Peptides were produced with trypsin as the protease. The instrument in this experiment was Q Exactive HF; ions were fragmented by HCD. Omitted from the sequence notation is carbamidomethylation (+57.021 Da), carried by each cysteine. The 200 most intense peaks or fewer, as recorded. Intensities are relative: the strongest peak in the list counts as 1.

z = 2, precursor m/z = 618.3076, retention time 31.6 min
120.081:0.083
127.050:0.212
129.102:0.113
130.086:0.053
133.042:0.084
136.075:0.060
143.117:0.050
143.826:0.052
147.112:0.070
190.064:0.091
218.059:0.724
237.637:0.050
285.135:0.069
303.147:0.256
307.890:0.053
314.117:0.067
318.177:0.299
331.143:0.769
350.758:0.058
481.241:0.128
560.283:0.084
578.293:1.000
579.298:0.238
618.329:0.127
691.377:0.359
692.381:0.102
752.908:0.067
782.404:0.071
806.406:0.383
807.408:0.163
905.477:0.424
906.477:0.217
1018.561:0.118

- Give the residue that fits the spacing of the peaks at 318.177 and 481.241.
  They sit 163.064 apart, and that matches tyrosine (Y) (residue mass 163.063).

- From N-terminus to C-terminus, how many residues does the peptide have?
  Residues: 12.

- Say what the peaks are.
  147.112 y(1) +K, 318.177 y(4) +GGG, 481.241 y(5) +Y, 578.293 y(6) +P, 691.377 y(7) +L, 806.406 y(8) +D, 905.477 y(9) +V, 1018.561 y(10) +I, 218.059 b(2) +CG, 331.143 b(3) +I, 129.102 y(1)-H2O, 130.086 y(1)-NH3, 133.042 a(1), 190.064 a(2), 303.147 a(3), 136.075 Imm-Y, 579.298 y(6) M+1, 692.381 y(7) M+1, 807.408 y(8) M+1, 906.477 y(9) M+1

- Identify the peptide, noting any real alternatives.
    CGIVDLPYGGGK (almost certain)

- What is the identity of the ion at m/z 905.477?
  Peak m/z 905.477 -> y(9): the last 9 residues (VDLPYGGGK), charge 1+.

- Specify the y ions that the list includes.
  y1, y4, y5, y6, y7, y8, y9 and y10.

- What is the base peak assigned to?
  Ion y(6) is the peak at m/z 578.293: the last 6 residues (PYGGGK), charge 1+.

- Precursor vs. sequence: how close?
  The theoretical m/z is 618.3081, which gives an error of -0.8 ppm.